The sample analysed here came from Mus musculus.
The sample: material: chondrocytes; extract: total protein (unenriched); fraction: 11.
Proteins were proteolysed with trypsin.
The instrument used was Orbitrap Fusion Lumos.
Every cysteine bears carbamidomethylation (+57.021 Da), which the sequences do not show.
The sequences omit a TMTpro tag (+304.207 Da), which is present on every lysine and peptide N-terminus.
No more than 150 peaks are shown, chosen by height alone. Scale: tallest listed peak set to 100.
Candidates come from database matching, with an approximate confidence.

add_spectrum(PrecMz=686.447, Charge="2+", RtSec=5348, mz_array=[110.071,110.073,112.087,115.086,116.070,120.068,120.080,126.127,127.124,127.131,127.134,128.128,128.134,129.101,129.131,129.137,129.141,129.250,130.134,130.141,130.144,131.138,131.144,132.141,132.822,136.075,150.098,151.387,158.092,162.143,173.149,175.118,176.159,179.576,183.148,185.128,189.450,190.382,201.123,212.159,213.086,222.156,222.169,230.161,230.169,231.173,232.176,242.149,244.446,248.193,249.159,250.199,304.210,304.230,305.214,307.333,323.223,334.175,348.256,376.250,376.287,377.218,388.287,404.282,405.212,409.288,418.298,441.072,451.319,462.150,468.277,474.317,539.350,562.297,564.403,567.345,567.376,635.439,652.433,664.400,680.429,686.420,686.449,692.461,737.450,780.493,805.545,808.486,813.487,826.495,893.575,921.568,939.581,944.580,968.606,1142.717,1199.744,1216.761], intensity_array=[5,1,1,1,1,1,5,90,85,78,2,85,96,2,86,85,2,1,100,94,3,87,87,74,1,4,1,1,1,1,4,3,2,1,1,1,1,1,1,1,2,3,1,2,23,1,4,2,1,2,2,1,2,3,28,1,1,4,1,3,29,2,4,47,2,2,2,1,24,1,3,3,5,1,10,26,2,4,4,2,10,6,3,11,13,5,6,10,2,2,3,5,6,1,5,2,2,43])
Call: VYLGALK (confidence 0.99)
Mods: only the fixed ones | Molecular formula: C53[13C]14H112N10[15N]4O15 | Calculated mass: 1370.8783 Da | Explained intensity: 88% | Bonds covered: 6 of 6 | Order not fixed by the main ion series: none
Annotation: reporter = 126.127, reporter = 127.124, reporter = 127.131, reporter = 127.134, reporter = 128.128, reporter = 128.134, reporter = 129.131, reporter = 129.137, reporter = 129.141, reporter = 130.134, reporter = 130.141, reporter = 130.144, reporter = 131.138, reporter = 131.144, reporter = 132.141, Y immonium = 136.075, AL internal = 185.128, LGA internal = 242.149, intact tag = 305.214, YLG internal = 334.175, a1 = 376.287, b1 = 404.282, YLGA internal = 405.212, y1 = 451.319, a2 = 539.350, y2 = 564.403, b2 = 567.345, y3 = 635.439, a3 = 652.433, b3 = 680.429, p++ = 686.449, y4 = 692.461, b4 = 737.450, a5 = 780.493, y5 = 805.545, b5 = 808.486, a6 = 893.575, b6 = 921.568, y6 = 968.606